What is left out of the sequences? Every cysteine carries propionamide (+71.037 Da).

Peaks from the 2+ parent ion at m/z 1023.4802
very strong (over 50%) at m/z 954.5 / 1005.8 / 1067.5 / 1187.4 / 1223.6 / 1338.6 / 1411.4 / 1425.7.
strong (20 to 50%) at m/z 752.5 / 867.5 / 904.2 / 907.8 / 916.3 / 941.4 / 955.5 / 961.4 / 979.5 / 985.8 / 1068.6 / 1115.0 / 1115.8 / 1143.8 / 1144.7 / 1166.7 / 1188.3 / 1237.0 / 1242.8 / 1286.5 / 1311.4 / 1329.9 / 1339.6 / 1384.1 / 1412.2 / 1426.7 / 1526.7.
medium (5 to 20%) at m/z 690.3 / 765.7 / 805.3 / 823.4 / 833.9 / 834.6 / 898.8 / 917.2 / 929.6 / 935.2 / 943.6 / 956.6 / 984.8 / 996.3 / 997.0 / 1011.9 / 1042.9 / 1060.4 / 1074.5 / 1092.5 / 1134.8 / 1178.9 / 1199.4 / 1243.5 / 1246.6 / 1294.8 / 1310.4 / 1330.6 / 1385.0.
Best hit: LTFGTTSDGVLSDFNNAMR
Match confidence: 0.99
Modifications: none
Molecular formula: C87H136N24O31S
Calculated mass: 2044.9524 Da
Mass error: -3.2 ppm
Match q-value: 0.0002
Observed mass: 2044.946 Da
Ion assignments: 690.3: b7-18; 752.5: y6; 823.4: b8; 867.5: y7; 916.3: y17(2+); 954.5: y8; 955.5: y8 iso1; 961.4: b10-18; 979.5: b10; 1067.5: y9; 1068.6: y9 iso1; 1092.5: b11; 1166.7: y10; 1223.6: y11; 1294.8: b13; 1338.6: y12; 1339.6: y12 iso1; 1425.7: y13; 1426.7: y13 iso1; 1526.7: y14

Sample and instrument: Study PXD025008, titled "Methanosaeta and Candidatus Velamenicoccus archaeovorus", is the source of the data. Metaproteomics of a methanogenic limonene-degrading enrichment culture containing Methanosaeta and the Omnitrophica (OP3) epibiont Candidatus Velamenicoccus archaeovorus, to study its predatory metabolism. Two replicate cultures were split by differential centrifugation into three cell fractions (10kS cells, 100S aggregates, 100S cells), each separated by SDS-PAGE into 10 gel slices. Sample conditions: run type: fraction series; organism: Methanosaeta and Candidatus Velamenicoccus archaeovorus (enrichment culture); material: cells; medium: methanogenic medium with limonene as carbon source; extract: 10 000 S pellet (10kS cells); fraction: gel slice 02. The proteins were cleaved with trypsin. Acquired on LTQ Orbitrap Velos with CID. Fragments were measured at unit resolution, so match them within 0.5 m/z.